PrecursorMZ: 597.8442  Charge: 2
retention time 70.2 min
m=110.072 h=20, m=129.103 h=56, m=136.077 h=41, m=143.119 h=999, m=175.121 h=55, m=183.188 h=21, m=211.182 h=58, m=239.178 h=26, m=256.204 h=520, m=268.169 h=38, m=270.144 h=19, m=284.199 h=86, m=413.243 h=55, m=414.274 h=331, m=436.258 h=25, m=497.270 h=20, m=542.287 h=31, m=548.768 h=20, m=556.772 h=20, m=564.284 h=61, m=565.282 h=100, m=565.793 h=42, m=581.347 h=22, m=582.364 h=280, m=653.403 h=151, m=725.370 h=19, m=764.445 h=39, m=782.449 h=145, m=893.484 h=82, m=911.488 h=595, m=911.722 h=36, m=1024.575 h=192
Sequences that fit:
1) (cam)-IIEEAPAPGIK (medium, 80%)
Peak annotations: a1 143.119, y9 911.488, a2 256.204, y4 414.274, y6 582.364, y10 1024.575, y7 653.403, y8 782.449, b2 284.199, y9-H2O 893.484, y1-H2O 129.103, b3 413.243, internal-PGI 268.169, b4 542.287, internal-PAPGI 436.258

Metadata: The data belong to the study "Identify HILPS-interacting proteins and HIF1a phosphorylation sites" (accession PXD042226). Species sampled: Homo sapiens. Experimental condition: material: RNA pull-down eluate; treatment: bait: biotinylated antisense HILPS RNA (control). The protease used was trypsin. These are HCD spectra acquired on Q Exactive.